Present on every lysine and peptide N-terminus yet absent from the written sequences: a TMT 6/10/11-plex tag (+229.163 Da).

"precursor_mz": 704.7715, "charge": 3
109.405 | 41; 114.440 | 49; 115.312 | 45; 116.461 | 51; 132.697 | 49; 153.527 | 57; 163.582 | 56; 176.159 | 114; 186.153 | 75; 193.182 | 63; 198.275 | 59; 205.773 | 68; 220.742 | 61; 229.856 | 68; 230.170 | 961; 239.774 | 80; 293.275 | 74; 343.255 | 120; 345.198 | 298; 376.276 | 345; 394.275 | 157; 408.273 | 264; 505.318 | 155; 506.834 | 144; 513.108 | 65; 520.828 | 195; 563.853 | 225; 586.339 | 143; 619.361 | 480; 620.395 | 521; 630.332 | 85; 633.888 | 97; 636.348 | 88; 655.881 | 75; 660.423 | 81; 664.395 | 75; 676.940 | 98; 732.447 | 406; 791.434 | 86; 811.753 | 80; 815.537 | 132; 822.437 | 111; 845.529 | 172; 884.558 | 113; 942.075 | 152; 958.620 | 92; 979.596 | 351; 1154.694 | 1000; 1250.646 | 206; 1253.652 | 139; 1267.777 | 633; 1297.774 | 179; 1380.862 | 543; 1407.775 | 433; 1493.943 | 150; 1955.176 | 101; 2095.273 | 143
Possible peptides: {"DLKPQNLLINEK": 0.99}
PTMs: only the fixed ones; Error: +0.2 ppm; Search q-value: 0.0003; Neutral mass: 2111.293 Da; Residues whose order the peaks leave open: L2-K3, P4-Q5
Fragment ions:
mz,ion
230.17,cleaved tag
345.20,b(1)
376.28,y(1)
408.27,b(3)(2+)
505.32,y(2)
520.83,b(5)(2+)
619.36,y(3)
732.45,y(4)
815.54,b(3)
845.53,y(5)
884.56,y(11)(2+)
958.62,y(6)
1154.69,b(6)
1267.78,b(7)
1297.77,y(9)
1380.86,b(8)
1493.94,b(9)

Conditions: Sample organism: Canis lupus familiaris. Sample details: strain: MDCK-II. The enzyme used for digestion was trypsin. Acquisition was done on Orbitrap Fusion Lumos.